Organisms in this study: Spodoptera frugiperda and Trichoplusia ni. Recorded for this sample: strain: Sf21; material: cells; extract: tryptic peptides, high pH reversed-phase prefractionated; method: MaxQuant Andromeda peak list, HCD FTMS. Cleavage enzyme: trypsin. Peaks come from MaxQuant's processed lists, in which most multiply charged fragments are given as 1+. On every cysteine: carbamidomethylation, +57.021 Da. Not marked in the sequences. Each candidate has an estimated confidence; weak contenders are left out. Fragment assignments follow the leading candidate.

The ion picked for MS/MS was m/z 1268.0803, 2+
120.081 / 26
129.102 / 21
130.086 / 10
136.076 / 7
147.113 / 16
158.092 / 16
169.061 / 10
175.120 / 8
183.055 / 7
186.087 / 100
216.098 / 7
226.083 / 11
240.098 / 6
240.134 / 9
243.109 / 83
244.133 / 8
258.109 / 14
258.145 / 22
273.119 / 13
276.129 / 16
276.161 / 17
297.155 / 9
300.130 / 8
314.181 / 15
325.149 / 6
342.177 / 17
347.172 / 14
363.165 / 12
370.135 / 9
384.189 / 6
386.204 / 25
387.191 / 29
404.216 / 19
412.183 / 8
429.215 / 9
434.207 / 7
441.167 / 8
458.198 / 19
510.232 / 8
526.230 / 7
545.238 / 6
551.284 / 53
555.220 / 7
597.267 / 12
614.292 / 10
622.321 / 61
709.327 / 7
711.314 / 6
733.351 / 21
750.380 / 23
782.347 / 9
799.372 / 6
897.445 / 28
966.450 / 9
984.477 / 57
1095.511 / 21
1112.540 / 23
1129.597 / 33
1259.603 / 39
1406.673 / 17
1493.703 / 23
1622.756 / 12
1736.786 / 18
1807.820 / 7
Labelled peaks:
y1 +K	147.113
y2 +E	276.161
y3 +Q	404.216
y4 +F	551.284
y5 +A	622.321
y6 +Q	750.380
y7 +F	897.445
y8 +S	984.477
y9 +Q	1112.540
y10 +F	1259.603
y11 +F	1406.673
y12 +S	1493.703
y13 +E	1622.756
y14 +N	1736.786
y15 +A	1807.820
b2 +NA	186.087
b3 +G	243.109
b4 +V	342.177
b5 +S	429.215
b7 +GQ	614.292
b9 +NA	799.372
y1-H2O	129.102
y1-NH3	130.086
y2-H2O	258.145
y3-H2O	386.204
y3-NH3	387.191
y6-NH3	733.351
y9-NH3	1095.511
b2-NH3	169.061
b3-NH3	226.083
b4-NH3	325.149
b5-NH3	412.183
b7-NH3	597.267
b8-NH3	711.314
b9-NH3	782.347
a2	158.092
a4	314.181
QS internal	216.098
QE-H2O internal	240.098
QE internal	258.109
SGQ internal	273.119
GQN internal	300.130
FQA internal	347.172
FQS internal	363.165
SFQA internal	434.207
SFFQ internal	510.232
F immonium	120.081
Candidate: NAGVSGQNANESFFQSFQAFQEK
Probability: 99%
Molecular formula: C111H159N31O38; Calculated monoisotopic mass: 2534.1462 Da; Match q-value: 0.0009; Observed mass: 2534.146 Da